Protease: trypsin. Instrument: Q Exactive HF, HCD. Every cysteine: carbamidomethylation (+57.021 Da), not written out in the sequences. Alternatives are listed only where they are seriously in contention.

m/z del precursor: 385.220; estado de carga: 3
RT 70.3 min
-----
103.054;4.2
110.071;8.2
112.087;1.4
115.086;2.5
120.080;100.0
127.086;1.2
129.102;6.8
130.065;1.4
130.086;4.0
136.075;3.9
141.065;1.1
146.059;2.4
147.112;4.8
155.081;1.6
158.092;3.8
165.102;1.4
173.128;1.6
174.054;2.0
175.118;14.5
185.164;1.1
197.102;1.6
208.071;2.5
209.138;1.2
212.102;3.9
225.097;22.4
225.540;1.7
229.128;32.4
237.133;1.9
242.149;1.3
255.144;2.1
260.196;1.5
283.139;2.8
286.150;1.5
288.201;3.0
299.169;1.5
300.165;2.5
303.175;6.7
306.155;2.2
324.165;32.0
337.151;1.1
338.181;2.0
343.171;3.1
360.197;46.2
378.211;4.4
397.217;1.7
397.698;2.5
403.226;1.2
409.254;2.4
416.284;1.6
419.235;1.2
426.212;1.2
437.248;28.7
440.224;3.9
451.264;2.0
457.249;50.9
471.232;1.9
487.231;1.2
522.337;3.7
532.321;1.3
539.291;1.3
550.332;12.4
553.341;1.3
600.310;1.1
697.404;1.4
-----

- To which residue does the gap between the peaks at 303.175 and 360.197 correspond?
  With a residue mass of 57.021, glycine (G) matches the gap of 57.022.

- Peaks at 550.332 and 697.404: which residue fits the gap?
  The separation is 147.072, consistent with phenylalanine (F) at residue mass 147.068.

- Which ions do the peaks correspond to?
  110.071 (H immonium), 112.087 (R-NH3 immonium), 120.080 (F immonium), 127.086 (int(PG-CO)), 155.081 (int(PG)), 158.092 (y1-NH3), 175.118 (y1), 197.102 (a2), 209.138 (int(HV-CO)), 212.102 (int(PGG)), 225.097 (b2), 229.128 (y5 2+), 237.133 (int(HV)), 283.139 (int(PGGA)), 286.150 (y3-NH3), 303.175 (y3), 306.155 (b3-H2O), 324.165 (b3), 343.171 (y4-NH3), 360.197 (y4), 409.254 (a4), 419.235 (b4-H2O), 437.248 (b4), 440.224 (y5-NH3), 457.249 (y5), 522.337 (a5), 532.321 (b5-H2O), 550.332 (b5), 697.404 (b6)

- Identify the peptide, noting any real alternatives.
  SHVLLFPGGAR
Certainty: 99%
Next best: none in contention

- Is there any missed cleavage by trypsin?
  No missed cleavages.

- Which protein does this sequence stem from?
  Phytyl ester synthase 1, chloroplastic (PES1, Q9ZVN2, Arabidopsis thaliana), residues 520 to 530.